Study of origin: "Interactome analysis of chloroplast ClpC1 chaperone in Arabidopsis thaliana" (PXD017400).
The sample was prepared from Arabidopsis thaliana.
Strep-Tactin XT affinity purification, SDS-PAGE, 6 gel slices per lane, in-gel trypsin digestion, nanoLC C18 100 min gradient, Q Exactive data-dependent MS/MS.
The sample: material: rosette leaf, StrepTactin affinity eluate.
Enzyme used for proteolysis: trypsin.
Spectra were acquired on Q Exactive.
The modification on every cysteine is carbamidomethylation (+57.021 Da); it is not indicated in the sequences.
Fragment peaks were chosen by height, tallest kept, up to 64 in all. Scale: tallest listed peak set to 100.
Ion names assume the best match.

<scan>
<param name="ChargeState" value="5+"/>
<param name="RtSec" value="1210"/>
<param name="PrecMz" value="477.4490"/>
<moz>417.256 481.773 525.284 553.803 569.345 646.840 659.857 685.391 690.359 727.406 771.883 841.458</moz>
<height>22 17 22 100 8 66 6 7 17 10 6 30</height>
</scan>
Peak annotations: y7^2+ at 417.256; y8^2+ at 481.773; y9^2+ at 525.284; y10^2+ at 553.803; b5 at 569.345; y11^2+ at 646.840; y12^2+ at 690.359; b7 at 727.406; y13^2+ at 771.883; b8 at 841.458
Peptide candidates:
* ALRLDTGNYSWGSEATTRKTR (confidence 90%)
Molecular formula: C101H163N33O34 | Calculated mass: 2382.2040 Da | Mass error: +1.9 ppm | Backbone bonds with an ion: 9 of 20 | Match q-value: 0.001 | From protein: Small ribosomal subunit protein eS8z (RPS8A, Q93VG5) | Taxon: Arabidopsis thaliana | Precursor neutral mass: 2382.209 Da